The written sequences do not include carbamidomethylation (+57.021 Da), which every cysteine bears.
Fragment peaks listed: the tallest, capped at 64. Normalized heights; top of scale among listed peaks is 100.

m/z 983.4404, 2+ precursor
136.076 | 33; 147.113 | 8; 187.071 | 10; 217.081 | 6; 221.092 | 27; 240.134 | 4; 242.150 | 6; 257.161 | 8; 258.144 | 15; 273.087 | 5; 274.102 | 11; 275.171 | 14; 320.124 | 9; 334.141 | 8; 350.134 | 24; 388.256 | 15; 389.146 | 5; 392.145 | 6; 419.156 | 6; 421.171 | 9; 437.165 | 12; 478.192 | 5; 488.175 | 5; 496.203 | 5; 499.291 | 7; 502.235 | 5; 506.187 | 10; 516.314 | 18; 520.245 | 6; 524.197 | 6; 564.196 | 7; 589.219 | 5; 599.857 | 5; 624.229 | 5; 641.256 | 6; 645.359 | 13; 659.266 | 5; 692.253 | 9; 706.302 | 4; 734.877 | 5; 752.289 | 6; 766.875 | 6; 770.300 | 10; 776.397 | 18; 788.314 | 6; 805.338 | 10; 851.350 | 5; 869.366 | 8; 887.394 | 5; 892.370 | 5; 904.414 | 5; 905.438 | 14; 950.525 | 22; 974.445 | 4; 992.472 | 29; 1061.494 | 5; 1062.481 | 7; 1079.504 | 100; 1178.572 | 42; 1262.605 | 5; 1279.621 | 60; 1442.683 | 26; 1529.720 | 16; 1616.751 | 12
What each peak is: y1 +K (147.113), y2 +Q (275.171), y3 +I (388.256), y4 +Q (516.314), y5 +E (645.359), y6 +M (776.397), y7 +E (905.438), y8 +S (992.472), y9 +S (1079.504), y10 +V (1178.572), y11 +T (1279.621), y12 +Y (1442.683), y13 +S (1529.720), y14 +S (1616.751), b2 +YG (221.092), b3 +E (350.134), b4 +S (437.165), b5 +S (524.197), b7 +YT (788.314), y2-H2O (257.161), y2-NH3 (258.144), y4-NH3 (499.291), y9-H2O (1061.494), y9-NH3 (1062.481), b4-H2O (419.156), b5-H2O (506.187), b7-H2O (770.300), b8-H2O (869.366), a5 (496.203), internal-GE (187.071), internal-ES (217.081), internal-QI (242.150), internal-GES (274.102), internal-MEQ (389.146), internal-MEQI (502.235), Imm-Y (136.076)
ID: YGESSYTVSSEMEQIQK
ID confidence: high, 99%
Next best: n/a
Molecular formula: C83H128N20O33S; Theoretical neutral mass: 1964.8673 Da; Precursor mass error: -0.6 ppm; Explained intensity: 77%; Bonds covered: 15 of 16; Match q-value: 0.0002; Residues whose order the peaks leave open: Y1-G2

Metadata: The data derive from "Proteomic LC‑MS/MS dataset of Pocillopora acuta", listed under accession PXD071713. Source species: Pocillopora acuta. Sample details: material: whole larvae (pool of 10); time: planula larva. Digestion protease: trypsin. Instrument: Q Exactive HF (fragmentation by HCD).